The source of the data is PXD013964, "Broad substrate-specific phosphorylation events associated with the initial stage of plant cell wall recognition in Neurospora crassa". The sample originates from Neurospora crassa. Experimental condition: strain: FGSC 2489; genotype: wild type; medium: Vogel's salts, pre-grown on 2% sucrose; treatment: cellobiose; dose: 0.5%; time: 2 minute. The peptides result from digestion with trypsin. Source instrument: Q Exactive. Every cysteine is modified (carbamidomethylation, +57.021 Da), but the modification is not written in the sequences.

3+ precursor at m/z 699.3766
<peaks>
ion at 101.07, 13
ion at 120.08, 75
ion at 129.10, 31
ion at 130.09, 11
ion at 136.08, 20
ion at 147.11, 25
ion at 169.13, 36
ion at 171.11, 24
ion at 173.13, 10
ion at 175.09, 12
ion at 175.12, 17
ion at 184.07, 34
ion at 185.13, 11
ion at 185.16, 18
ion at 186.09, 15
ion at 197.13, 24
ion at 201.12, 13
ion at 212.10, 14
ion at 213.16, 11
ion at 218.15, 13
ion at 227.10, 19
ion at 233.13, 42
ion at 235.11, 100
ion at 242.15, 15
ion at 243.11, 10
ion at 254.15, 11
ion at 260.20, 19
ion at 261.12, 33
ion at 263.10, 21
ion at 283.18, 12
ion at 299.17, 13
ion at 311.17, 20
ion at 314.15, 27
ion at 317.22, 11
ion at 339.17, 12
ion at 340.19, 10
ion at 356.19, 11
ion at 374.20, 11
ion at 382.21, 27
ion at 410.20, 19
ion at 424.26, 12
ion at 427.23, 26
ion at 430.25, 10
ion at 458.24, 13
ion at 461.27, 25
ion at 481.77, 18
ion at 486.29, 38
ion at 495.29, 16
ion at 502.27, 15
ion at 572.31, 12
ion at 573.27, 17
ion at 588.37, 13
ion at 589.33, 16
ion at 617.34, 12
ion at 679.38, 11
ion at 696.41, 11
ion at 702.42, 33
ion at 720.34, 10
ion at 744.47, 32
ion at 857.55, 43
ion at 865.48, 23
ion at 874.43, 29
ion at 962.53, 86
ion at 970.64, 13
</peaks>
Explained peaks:
- 147.11: y1 +K
- 260.20: y2 +L
- 461.27: y4 +SN
- 589.33: y5 +Q
- 702.42: y6 +L
- 865.48: y7 +Y
- 962.53: y8 +P
- 481.77: y8²⁺
- 263.10: b2 +DF
- 573.27: b6
- 720.34: b7 +F
- 129.10: y1-H2O
- 130.09: y1-NH3
- 572.31: y5-NH3
- 235.11: a2
- 212.10: int(GGP)
- 254.15: int(GPV)
- 311.17: int(GGPV)
- 101.07: immonium Q
- 120.08: immonium F
- 136.08: immonium Y
Likeliest peptide: DFGGPVFTSILPYLQSNLK
Confidence: 99%
Formula: C99H150N22O28
Monoisotopic mass: 2095.0990 Da
Mass error: +4.3 ppm
Intensity explained: 43%
Taxon: Neurospora crassa
Neutral mass: 2095.108 Da